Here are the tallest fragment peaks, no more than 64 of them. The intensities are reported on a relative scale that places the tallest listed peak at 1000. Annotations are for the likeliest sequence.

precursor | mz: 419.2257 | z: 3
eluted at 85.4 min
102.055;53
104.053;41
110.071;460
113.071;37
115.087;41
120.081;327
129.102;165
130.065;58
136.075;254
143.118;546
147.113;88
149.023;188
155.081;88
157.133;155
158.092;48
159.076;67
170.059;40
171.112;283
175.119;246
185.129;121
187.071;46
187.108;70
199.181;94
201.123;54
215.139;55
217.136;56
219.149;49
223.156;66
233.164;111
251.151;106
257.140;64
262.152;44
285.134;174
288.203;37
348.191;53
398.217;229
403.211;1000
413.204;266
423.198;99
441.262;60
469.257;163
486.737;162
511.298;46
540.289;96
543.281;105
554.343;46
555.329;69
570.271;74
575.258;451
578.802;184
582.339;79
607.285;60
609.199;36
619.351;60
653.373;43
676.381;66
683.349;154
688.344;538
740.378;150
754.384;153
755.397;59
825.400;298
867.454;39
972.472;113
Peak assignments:
104.053  imm(M)
110.071  imm(H)
120.081  imm(F)
143.118  a2
157.133  int. AL-CO
158.092  y1-NH3
171.112  b2
175.119  y1
185.129  int. AL
223.156  int. HL-CO
251.151  int. HL
257.140  int. FH-CO
285.134  int. FH
398.217  int. LFH
403.211  y3
413.204  y7++
423.198  int. HLGD
469.257  int. ALFH
486.737  y8++
511.298  int. LFHL
543.281  y9++
575.258  y5
578.802  y10++
688.344  y6
825.400  y7
972.472  y8
Putative IDs:
1. VALFHLGDPMR: almost certain, 99%
Mods: none
Calculated monoisotopic mass: 1254.6543 Da
Error: +0.8 ppm
Order not fixed by the main ion series: G7-D8, P9-M10

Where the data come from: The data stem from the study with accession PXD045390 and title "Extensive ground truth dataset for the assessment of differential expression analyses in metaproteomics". Peptides were generated by digestion with trypsin. Instrument used: Orbitrap Exploris 480. Fragmentation used: HCD.